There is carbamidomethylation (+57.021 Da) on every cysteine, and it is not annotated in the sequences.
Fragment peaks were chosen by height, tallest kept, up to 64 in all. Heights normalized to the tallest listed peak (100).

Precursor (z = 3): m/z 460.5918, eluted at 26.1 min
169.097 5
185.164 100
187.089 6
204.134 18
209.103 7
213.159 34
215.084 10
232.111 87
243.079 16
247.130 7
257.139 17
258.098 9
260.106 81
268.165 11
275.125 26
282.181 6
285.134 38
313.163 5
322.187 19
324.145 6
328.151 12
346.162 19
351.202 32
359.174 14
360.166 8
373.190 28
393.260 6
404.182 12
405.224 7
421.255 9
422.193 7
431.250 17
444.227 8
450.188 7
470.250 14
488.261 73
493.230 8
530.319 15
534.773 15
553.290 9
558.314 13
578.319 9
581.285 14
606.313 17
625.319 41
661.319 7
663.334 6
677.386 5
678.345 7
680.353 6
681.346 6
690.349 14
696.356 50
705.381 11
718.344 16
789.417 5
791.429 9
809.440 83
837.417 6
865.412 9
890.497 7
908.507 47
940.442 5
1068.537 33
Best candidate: no reliable match
Measured neutral mass: 1378.754 Da

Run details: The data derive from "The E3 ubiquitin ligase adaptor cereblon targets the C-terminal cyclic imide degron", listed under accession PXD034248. Organism(s): Homo sapiens. The sample was digested using trypsin. Fragmented by HCD.